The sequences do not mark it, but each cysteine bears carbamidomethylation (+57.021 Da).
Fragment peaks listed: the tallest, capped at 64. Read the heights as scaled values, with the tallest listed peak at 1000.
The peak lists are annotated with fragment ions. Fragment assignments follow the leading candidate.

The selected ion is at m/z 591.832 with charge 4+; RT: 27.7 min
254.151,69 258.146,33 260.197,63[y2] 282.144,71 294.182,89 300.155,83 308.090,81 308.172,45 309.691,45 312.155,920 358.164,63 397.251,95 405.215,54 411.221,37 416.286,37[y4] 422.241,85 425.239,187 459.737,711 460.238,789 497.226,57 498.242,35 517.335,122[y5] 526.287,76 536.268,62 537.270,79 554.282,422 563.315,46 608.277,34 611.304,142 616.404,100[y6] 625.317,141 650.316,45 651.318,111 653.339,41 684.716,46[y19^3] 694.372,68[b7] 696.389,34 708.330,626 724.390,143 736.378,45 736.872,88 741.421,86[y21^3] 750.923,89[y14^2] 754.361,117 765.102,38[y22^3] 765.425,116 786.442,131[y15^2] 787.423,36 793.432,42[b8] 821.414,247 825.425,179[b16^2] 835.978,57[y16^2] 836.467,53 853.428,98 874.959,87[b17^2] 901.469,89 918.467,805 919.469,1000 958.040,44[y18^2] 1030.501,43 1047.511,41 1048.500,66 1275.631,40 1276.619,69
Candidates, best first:
* AAGIHLMVATQRPSTDVVTGVIK - 90%
Mods: none
Molecular formula: C103H178N30O31S
Calculated mass: 2363.2995 Da
Bonds covered: 12 of 22
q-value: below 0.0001
Neutral mass: 2363.299 Da
Stretches of unproven order: G3-I4, L6-M7, T10-D16, G20-V21, I22-K23
Further peaks fit a co-eluting peptide: EAVPVDLEPLGNDQFK, 3+, precursor 590.97. Ions: y2 294.18, b3 300.16, y3 422.24, y4 537.27, b6 611.30, y6 708.33, b7 724.39, y7 821.41, b8 853.43, y8 918.47, y9 1047.51, y11 1275.63

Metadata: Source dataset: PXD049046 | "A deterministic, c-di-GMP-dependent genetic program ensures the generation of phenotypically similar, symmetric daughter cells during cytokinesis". Species of origin: Myxococcus xanthus. Sample conditions: material: cells; treatment: biotin 100 µM and cephalexin 35 µg/ml; time: 4 h; medium: 1% CTT liquid medium; extract: streptavidin enrichment of biotinylated proteins, on-bead tryptic digest. Digestion was done with trypsin. Which instrument and fragmentation? Orbitrap Exploris 480 and HCD.